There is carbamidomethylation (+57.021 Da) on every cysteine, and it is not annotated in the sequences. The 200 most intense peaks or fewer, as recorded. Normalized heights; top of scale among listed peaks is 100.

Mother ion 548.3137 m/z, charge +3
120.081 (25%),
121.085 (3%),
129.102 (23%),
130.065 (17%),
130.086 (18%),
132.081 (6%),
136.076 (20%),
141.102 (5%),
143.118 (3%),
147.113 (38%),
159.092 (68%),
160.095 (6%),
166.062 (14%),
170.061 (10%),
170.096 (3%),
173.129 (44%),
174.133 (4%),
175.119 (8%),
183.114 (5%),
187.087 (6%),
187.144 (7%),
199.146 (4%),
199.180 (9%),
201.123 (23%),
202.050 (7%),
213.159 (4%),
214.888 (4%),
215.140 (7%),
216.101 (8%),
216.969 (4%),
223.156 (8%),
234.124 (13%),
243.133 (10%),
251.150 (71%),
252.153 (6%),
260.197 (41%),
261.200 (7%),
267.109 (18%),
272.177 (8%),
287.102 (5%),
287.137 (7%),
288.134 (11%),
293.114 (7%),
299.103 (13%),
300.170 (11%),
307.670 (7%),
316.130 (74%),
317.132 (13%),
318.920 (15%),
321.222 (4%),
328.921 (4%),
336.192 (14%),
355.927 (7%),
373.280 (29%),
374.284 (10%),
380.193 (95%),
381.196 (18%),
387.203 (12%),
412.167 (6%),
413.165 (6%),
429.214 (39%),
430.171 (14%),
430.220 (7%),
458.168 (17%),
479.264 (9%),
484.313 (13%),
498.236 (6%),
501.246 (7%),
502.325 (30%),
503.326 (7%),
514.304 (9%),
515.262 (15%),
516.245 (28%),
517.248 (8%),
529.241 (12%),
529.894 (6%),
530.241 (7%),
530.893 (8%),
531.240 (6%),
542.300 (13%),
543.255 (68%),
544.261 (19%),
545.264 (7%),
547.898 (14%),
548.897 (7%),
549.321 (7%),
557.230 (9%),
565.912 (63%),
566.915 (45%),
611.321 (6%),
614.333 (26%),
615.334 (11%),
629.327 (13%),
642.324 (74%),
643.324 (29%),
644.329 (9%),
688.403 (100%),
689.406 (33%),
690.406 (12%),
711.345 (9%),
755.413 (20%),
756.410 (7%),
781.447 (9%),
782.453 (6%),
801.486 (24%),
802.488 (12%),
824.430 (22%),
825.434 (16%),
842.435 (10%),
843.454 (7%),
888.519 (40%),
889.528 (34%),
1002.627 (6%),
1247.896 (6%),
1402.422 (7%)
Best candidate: LHEYVLSLWEILK (99%)
Chemical formula: C80H123N17O20
Theoretical neutral mass: 1641.9130 Da
Bond coverage: 11 of 12
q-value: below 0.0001
Residues the ladder does not order: L1-H2
Annotation: 129.102 y1-18, 130.086 y1-17, 136.076 imm. Y, 147.113 y1, 159.092 imm. W, 160.095 imm. W M+1, 173.129 int. LS-28, 174.133 int. LS-28 M+1, 183.114 int. LS-18, 187.144 y3^2, 201.123 int. LS, 213.159 int. VL, 215.140 int. EI-28, 223.156 a2, 243.133 int. EI, 251.150 b2, 252.153 b2 M+1, 260.197 y2, 261.200 y2 M+1, 267.109 int. HE, 272.177 int. LW-28, 288.134 int. WE-28, 293.114 int. EY, 300.170 int. LW, 316.130 int. WE, 317.132 int. WE M+1, 336.192 y5-17^2, 373.280 y3, 374.284 y3 M+1, 380.193 b3, 381.196 b3 M+1, 387.203 int. SLW, 429.214 int. LWE, 430.171 int. HEY, 430.220 int. LWE M+1, 484.313 y4-18, 502.325 y4, 503.326 y4 M+1, 515.262 a4, 516.245 int. SLWE, 517.248 int. SLWE M+1, 529.241 int. HEYV, 530.241 int. HEYV M+1, 542.300 int. LWEI, 543.255 b4, 544.261 b4 M+1, 545.264 b4 M+2, 614.333 a5, 615.334 a5 M+1, 642.324 b5, 643.324 b5 M+1, 644.329 b5 M+2, 688.403 y5, 689.406 y5 M+1, 690.406 y5 M+2, 755.413 b6, 756.410 b6 M+1, 801.486 y6, 802.488 y6 M+1, 824.430 b7-18, 825.434 b7-18 M+1, 842.435 b7, 888.519 y7, 889.528 y7 M+1

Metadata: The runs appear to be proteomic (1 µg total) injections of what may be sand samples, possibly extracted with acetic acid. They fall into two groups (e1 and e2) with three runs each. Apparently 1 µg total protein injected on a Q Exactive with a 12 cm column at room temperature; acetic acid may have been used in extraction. Digestion of the proteins employed trypsin. The peptide ions were fragmented by HCD.